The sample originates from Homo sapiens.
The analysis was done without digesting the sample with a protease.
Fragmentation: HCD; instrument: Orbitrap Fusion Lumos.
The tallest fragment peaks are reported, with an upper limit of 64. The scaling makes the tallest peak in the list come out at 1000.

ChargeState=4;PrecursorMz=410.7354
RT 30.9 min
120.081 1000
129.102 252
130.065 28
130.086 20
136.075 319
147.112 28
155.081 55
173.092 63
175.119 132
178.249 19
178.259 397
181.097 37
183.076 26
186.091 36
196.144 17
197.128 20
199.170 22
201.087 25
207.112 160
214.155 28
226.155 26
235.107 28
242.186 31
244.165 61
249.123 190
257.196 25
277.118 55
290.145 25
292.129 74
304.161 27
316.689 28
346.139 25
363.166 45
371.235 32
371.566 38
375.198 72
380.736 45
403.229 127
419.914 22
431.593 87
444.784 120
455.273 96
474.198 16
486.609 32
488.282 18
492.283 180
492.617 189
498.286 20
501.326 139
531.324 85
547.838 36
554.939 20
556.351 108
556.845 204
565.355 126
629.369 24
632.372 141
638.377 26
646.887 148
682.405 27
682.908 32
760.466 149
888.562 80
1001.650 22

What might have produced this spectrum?
FEAYQIKKTKLDR (99%)

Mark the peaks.
- 120.081: F immonium
- 136.075: Y immonium
- 556.845: y9-NH3²⁺
- 249.123: a2
- 207.112: internal AY-CO
- 760.466: y6
- 646.887: y10²⁺
- 632.372: y5
- 501.326: y8²⁺
- 175.119: y1
- 403.229: y3
- 565.355: y9²⁺
- 444.784: y7²⁺
- 556.351: y9-H2O²⁺
- 455.273: y11³⁺
- 431.593: y10³⁺
- 531.324: y4
- 888.562: y7
- 292.129: internal YQ
- 173.092: internal EA-CO
- 277.118: b2
- 380.736: y6²⁺
- 363.166: internal AYQ
- 682.908: y11²⁺ isotope
- 242.186: internal IK
- 316.689: y5²⁺
- 235.107: internal AY
- 682.405: y11²⁺
- 638.377: y10-NH3²⁺
- 183.076: internal EA-H2O
- 290.145: y2
- 201.087: internal EA
- 257.196: internal KK
- 1001.650: y8
- 498.286: y12³⁺